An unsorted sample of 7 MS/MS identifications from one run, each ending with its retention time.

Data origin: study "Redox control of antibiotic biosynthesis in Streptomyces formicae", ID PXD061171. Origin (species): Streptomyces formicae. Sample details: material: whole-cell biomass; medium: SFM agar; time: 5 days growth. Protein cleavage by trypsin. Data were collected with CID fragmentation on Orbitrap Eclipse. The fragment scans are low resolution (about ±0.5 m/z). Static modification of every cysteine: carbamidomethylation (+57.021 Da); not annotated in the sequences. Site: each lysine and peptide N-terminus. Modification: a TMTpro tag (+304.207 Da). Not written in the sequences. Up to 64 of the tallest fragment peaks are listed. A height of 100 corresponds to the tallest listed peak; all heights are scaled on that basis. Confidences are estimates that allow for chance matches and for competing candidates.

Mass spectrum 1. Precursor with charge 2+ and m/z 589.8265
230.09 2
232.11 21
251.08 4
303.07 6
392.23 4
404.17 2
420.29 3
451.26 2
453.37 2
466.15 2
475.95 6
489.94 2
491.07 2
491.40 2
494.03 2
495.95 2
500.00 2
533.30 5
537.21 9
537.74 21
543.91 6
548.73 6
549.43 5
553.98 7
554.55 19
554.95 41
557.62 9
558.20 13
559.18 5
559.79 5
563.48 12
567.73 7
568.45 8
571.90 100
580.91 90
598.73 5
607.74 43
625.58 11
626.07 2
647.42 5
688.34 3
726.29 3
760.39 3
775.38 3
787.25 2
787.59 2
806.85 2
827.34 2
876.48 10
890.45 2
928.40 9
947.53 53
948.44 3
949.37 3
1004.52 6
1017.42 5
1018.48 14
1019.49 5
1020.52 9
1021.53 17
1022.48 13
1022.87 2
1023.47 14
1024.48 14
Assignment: SVGVQGDGR
Confidence in the match: 0.99
Matched peaks: 232.11 = y2; 392.23 = b1; 580.91 = prec-H2O++; 647.42 = b4; 688.34 = y7; 775.38 = b5; 947.53 = b7; 948.44 = b7 isotope; 1004.52 = b8
tR = 36.1 min

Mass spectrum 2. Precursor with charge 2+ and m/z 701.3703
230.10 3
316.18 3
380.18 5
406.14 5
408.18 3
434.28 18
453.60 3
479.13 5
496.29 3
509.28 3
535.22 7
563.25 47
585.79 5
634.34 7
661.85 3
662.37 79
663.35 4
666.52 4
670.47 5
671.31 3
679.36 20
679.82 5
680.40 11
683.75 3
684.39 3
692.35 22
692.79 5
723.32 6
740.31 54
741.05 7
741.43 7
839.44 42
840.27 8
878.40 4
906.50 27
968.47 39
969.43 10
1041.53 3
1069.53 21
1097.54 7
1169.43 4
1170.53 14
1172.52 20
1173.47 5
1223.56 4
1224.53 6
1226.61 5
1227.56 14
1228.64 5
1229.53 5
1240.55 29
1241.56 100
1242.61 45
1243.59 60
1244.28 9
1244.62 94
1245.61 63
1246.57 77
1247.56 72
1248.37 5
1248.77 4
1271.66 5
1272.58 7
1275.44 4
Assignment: EEVPFYTGR
Confidence in the match: 0.99
Matched peaks: 316.18 = y3-NH3; 406.14 = a1; 434.28 = b1; 479.13 = y4-NH3; 496.29 = y4; 535.22 = a2; 563.25 = b2; 634.34 = a3; 662.37 = b3; 663.35 = b3 isotope; 692.35 = prec-H2O++; 723.32 = y6-NH3; 740.31 = y6; 839.44 = y7; 840.27 = y7 isotope; 906.50 = b5; 968.47 = y8; 969.43 = y8 isotope; 1041.53 = a6; 1069.53 = b6; 1170.53 = b7; 1227.56 = b8; 1228.64 = b8 isotope
tR = 64.4 min

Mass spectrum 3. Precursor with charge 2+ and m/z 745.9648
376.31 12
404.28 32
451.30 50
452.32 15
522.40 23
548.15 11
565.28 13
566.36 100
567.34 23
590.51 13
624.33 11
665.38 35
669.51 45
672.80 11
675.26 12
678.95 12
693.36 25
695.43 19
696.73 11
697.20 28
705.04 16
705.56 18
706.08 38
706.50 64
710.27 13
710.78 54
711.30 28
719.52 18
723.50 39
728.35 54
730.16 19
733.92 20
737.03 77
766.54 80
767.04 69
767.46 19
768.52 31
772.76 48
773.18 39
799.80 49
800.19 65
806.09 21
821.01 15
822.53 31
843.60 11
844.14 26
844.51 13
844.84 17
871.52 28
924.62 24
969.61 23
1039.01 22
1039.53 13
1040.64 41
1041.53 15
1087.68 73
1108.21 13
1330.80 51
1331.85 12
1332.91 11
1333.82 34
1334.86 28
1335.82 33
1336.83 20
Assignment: VYGVVFAK
Confidence in the match: 0.99
Matched peaks: 376.31 = a1; 404.28 = b1; 451.30 = y1; 452.32 = y1 isotope; 522.40 = y2; 567.34 = b2; 624.33 = b3; 669.51 = y3; 695.43 = a4; 723.50 = b4; 737.03 = prec-H2O++; 768.52 = y4; 822.53 = b5; 924.62 = y6; 969.61 = b6; 1040.64 = b7; 1041.53 = b7 isotope; 1087.68 = y7
tR = 82.5 min

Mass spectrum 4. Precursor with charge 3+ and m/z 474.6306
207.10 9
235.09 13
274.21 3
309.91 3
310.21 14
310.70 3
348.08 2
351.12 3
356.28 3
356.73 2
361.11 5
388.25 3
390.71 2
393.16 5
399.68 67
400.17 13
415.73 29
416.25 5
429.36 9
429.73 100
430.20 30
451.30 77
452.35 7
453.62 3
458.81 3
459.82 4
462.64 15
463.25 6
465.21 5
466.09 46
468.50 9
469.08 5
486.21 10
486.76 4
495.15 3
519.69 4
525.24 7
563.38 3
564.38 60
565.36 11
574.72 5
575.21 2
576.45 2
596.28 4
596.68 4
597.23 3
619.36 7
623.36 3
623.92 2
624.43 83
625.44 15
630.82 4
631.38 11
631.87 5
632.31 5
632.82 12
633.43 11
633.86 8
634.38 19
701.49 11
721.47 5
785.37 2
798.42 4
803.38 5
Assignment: YGVPHIK
Confidence in the match: 0.99
Matched peaks: 399.68 = y4++; 429.73 = b5++; 451.30 = y1; 452.35 = y1 isotope; 486.21 = b6++; 525.24 = b2; 564.38 = y2; 565.36 = y2 isotope; 624.43 = b3; 625.44 = b3 isotope; 701.49 = y3; 721.47 = b4
tR = 58.4 min

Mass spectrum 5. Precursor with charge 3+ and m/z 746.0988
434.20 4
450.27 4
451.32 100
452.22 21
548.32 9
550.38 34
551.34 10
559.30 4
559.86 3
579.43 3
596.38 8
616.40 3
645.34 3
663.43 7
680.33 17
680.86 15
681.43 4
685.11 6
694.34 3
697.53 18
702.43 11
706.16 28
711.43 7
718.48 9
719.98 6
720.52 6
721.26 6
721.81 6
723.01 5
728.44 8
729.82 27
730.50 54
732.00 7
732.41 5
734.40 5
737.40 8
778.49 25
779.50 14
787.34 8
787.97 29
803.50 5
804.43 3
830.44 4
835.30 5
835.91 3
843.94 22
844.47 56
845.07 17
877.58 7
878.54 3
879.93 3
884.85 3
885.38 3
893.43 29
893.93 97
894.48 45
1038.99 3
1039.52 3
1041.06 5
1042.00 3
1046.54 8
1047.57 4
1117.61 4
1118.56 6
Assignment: NLSIADQANQVDLVK
Confidence in the match: 0.99
Matched peaks: 451.32 = y1; 452.22 = y1 isotope; 550.38 = y2; 551.34 = y2 isotope; 663.43 = y3; 680.33 = b10++; 729.82 = b11++; 732.41 = b4; 778.49 = y4; 779.50 = y4 isotope; 787.34 = b12++; 803.50 = b5; 804.43 = b5 isotope; 843.94 = b13++ or y13-H2O++; 877.58 = y5; 878.54 = y5 isotope; 893.93 = b14++; 1046.54 = b7; 1047.57 = b7 isotope; 1117.61 = b8
tR = 75.0 min

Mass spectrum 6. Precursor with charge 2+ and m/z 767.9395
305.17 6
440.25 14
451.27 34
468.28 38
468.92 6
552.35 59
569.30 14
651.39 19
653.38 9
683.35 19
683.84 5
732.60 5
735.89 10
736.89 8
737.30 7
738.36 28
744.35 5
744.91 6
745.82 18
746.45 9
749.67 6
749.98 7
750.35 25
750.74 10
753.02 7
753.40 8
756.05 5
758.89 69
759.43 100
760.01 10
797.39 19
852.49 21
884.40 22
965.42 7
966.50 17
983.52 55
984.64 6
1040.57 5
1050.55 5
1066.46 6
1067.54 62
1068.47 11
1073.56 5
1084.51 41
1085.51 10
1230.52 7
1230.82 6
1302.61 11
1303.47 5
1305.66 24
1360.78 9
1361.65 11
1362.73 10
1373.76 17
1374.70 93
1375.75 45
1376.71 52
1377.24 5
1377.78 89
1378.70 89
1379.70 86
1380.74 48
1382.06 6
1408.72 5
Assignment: YTNNSVTK
Confidence in the match: 0.99
Matched peaks: 440.25 = a1; 451.27 = y1; 468.28 = b1; 552.35 = y2; 569.30 = b2; 651.39 = y3; 683.35 = b3; 738.36 = y4; 758.89 = prec-H2O++; 797.39 = b4; 852.49 = y5; 884.40 = b5; 965.42 = b6-H2O; 966.50 = y6; 983.52 = b6; 984.64 = b6 isotope; 1050.55 = y7-NH3; 1066.46 = b7-H2O; 1067.54 = y7; 1068.47 = y7 isotope; 1084.51 = b7; 1085.51 = b7 isotope
tR = 47.7 min

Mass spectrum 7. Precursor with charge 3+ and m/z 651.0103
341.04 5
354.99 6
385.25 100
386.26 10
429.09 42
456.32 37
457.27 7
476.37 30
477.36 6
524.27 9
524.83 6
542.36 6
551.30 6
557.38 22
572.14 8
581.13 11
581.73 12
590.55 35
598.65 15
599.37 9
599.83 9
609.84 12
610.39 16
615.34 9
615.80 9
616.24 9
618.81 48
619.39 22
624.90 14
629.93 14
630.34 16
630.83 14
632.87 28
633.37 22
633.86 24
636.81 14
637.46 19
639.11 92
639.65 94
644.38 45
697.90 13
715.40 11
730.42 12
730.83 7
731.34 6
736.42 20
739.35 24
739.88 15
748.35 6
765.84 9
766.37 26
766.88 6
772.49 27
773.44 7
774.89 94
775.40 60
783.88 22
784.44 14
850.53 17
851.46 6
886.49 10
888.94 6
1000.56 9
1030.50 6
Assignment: TASTANTNNGASTAPLR
Confidence in the match: 0.99
Matched peaks: 385.25 = y3; 386.26 = y3 isotope; 456.32 = y4; 457.27 = y4 isotope; 476.37 = b7++; 477.36 = b2; 524.27 = b8-H2O++; 542.36 = y11-H2O++; 551.30 = y11++; 557.38 = y5; 590.55 = b9++; 609.84 = b10-H2O++; 618.81 = b10++; 644.38 = y6; 697.90 = b12++; 715.40 = y7; 736.42 = b5; 739.35 = b13-H2O++; 748.35 = b13++; 772.49 = y8; 774.89 = b14-H2O++; 783.88 = b14++; 850.53 = b6; 851.46 = b6 isotope; 886.49 = y9; 888.94 = b16++; 1000.56 = y10
tR = 41.9 min